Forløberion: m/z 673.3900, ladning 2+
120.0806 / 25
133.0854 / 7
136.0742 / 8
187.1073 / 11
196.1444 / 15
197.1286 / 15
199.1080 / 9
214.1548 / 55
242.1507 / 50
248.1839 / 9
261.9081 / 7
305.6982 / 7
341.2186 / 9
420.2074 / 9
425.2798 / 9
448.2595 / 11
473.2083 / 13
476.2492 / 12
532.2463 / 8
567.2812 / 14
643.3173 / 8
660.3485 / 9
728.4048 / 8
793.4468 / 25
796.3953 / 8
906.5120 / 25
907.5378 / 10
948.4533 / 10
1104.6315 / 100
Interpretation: QLPTLLLFTDGK
Confidence: 90%
Chemical formula: C63H104N14O18 | Theoretical neutral mass: 1344.7653 Da | Explained intensity: 66% | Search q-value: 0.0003 | Source protein: Thioredoxin-related transmembrane protein 2 homolog (LOC113507079, A0A7E5WZW3) | Position in protein: 203-214 | Taxon: Trichoplusia ni | Measured neutral mass: 1344.765 Da
Annotation:
120.0806 / 25 "immonium F"
133.0854 / 7 "?"
136.0742 / 8 "?"
187.1073 / 11 "y2-NH3"
196.1444 / 15 "?"
197.1286 / 15 "?"
199.1080 / 9 "int. PT"
214.1548 / 55 "a2"
242.1507 / 50 "b2"
248.1839 / 9 "?"
261.9081 / 7 "?"
305.6982 / 7 "?"
341.2186 / 9 "?"
420.2074 / 9 "y4"
425.2798 / 9 "int. LPTL"
448.2595 / 11 "?"
473.2083 / 13 "?"
476.2492 / 12 "?"
532.2463 / 8 "?"
567.2812 / 14 "y5"
643.3173 / 8 "?"
660.3485 / 9 "?"
728.4048 / 8 "?"
793.4468 / 25 "y7"
796.3953 / 8 "?"
906.5120 / 25 "y8"
907.5378 / 10 "?"
948.4533 / 10 "?"
1104.6315 / 100 "y10"

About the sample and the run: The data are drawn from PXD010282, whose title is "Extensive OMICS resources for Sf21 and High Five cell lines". Species in the dataset: Spodoptera frugiperda and Trichoplusia ni. Sample conditions: strain: High Five; material: cells; extract: tryptic peptides, high pH reversed-phase prefractionated; method: MaxQuant Andromeda peak list, HCD FTMS. Cleaved with trypsin. Where isotope peaks gave a fragment's charge, it was converted to its singly charged m/z.